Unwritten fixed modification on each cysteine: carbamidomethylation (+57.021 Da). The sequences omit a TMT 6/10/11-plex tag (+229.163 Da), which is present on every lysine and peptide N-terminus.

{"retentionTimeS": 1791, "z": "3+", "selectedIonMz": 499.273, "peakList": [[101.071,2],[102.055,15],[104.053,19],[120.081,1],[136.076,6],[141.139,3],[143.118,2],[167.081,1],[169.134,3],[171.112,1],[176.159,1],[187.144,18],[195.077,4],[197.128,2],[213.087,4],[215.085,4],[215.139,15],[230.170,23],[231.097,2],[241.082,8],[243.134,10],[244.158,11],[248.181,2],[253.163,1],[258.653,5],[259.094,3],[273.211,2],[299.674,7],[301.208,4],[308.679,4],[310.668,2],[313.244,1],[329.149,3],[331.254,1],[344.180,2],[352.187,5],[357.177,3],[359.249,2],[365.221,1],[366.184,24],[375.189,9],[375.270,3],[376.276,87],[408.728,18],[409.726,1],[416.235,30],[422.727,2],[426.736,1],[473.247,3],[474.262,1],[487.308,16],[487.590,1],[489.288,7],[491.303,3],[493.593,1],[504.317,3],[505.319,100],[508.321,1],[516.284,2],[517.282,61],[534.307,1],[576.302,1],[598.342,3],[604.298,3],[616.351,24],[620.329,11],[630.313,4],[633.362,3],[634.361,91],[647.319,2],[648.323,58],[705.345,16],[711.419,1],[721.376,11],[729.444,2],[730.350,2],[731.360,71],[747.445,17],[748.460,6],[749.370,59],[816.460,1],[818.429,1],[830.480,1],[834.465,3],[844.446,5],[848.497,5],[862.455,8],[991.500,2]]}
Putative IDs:
  ADTMTLEEK - 0.99
PTMs: only the fixed ones
Molecular formula: C58[13C]8H112N12[15N]2O22S
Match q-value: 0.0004
Protein: Neuronal-specific septin-3 (Septin3, Q9Z1S5)
Residues: 209-217
Order not fixed by the main ion series: none
What each peak is:
- immonium E, 102.055
- immonium M, 104.053
- internal-TL-CO, 187.144
- internal-TL-H2O, 197.128
- internal-TL, 215.139
- cleaved tag, 230.170
- internal-EE-CO, 231.097
- internal-EE-H2O, 241.082
- internal-LE, 243.134
- y2-H2O++, 244.158
- y2++, 253.163
- internal-EE, 259.094
- a1, 273.211
- b1, 301.208
- y3-H2O++, 308.679
- internal-TLE, 344.180
- y1-NH3, 359.249
- y4-H2O++, 365.221
- y1, 376.276
- b2, 416.235
- y2-H2O, 487.308
- a3, 489.288
- y2, 505.319
- b3, 517.282
- y3-H2O, 616.351
- a4, 620.329
- b4-H2O, 630.313
- y3, 634.361
- b4, 648.323
- a5, 721.376
- b5-H2O, 731.360
- y4, 747.445
- b5, 749.370
- y5-H2O, 830.480
- a6, 834.465
- b6-H2O, 844.446
- y5, 848.497
- b6, 862.455
- b7, 991.500

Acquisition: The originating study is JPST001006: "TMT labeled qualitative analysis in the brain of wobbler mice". The sample is from Mus musculus. Proteolysis: trypsin. Which instrument? Q Exactive.